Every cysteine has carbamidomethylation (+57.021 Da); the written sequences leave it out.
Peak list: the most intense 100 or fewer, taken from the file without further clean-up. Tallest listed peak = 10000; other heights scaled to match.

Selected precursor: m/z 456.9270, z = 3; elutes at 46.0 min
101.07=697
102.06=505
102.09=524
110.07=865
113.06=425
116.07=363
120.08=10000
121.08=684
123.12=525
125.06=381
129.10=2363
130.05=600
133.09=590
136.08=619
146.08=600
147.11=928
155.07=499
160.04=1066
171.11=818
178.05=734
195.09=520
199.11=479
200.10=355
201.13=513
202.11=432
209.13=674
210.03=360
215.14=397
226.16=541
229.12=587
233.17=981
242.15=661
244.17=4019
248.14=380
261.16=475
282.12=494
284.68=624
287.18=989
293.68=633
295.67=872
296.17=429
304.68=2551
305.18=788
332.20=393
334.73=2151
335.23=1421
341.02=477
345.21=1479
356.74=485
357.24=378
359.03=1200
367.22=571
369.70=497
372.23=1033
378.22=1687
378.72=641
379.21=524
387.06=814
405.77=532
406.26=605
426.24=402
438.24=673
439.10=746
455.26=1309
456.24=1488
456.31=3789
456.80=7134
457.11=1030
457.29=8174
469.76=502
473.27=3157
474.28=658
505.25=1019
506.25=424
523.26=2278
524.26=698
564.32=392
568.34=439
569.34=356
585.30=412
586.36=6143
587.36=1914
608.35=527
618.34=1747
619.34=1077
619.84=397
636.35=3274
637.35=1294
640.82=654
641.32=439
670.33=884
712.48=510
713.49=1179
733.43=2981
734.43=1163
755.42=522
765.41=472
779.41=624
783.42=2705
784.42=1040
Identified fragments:
147.11  y(1) +K
244.17  y(2) +P
345.21  y(3) +T
473.27  y(4) +Q
586.36  y(5) +L
293.68  y(5)²⁺
733.43  y(6) +F
367.22  y(6)²⁺
564.32  y(10)²⁺
242.15  b(2) +LQ
379.21  b(3) +H
523.26  b(5) +GS
636.35  b(6) +L
783.42  b(7) +F
129.10  y(1)-H2O
226.16  y(2)-H2O
455.26  y(4)-H2O
568.34  y(5)-H2O
505.25  b(5)-H2O
618.34  b(6)-H2O
765.41  b(7)-H2O
608.35  a(6)
755.42  a(7)
171.11  int TP-CO
195.09  int HG
199.11  int TP
201.13  int SL
233.17  int LF-CO
261.16  int LF
282.12  int HGS
101.07  imm Q
110.07  imm H
120.08  imm F
121.08  imm F M+1
474.28  y(4) M+1
587.36  y(5) M+1
619.34  b(6)-H2O M+1
637.35  b(6) M+1
734.43  y(6) M+1
784.42  b(7) M+1
Potential peptides:
1. LQHGSLFLQTPK, confident
Mods: none
Formula: C63H101N17O17
Precursor mass error: +2.2 ppm
Share of listed intensity explained: 51%
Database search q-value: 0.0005
Protein: L-lactate dehydrogenase B chain (LDHB, P07195)
Protein positions: 66-77
Protein's organism: Homo sapiens
Measured neutral mass: 1367.759 Da

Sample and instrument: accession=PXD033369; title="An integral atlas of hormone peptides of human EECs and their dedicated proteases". Species: Homo sapiens. Sample details: genotype: wild type. Which protease was used? None; the peptides were measured undigested. The mass spectrometer used for acquisition was Orbitrap Exploris 480.